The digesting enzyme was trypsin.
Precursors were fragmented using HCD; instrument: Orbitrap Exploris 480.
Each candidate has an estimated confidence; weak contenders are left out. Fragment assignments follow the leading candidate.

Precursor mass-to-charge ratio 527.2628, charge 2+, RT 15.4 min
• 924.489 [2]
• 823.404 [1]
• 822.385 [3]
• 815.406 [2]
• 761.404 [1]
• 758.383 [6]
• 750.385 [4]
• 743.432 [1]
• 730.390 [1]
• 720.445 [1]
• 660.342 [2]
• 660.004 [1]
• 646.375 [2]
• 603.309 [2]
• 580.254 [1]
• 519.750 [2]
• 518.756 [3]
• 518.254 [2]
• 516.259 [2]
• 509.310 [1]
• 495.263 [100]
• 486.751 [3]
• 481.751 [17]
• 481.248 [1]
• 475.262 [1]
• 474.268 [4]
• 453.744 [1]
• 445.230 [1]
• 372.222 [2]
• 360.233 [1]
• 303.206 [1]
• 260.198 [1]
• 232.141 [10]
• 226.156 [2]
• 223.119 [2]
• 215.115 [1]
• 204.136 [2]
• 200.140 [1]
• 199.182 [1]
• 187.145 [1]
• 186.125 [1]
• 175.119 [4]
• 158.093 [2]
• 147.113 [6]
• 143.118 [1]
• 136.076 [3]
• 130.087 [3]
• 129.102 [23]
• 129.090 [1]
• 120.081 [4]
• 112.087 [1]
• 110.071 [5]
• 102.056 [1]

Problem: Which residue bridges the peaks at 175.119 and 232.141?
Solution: The step is 57.022; glycine (G) has residue mass 57.021 and matches it.

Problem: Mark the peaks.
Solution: {"175.119": "y1 +R", "232.141": "y2 +G", "474.268": "y4 +LE", "603.309": "y5 +E", "750.385": "y6 +F", "453.744": "y7 2+ +R", "580.254": "b4", "822.385": "b6 +LE", "158.093": "y1-NH3", "215.115": "y2-NH3", "445.230": "y7-NH3 2+", "516.259": "b4-CH4SO", "758.383": "b6-CH4SO", "815.406": "b7-CH4SO", "495.263": "p-CH4SO 2+", "518.254": "p-H2O 2+", "102.056": "imm(E)", "112.087": "imm(R-NH3)", "120.081": "imm(F)", "518.756": "p-H2O 2+ isotope"}

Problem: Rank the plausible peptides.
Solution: M(+15.99)RFELEGR - 99%

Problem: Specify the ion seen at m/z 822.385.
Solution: Ion b6 is the peak at m/z 822.385: the first 6 residues (MRFELE), charge 1+.

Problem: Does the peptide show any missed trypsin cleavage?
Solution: The missed-cleavage count is 1, with no cut after R2.

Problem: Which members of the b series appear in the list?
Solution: b4 and b6.

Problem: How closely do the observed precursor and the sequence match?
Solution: m/z calculated: 527.2609. Resulting error: +3.5 ppm.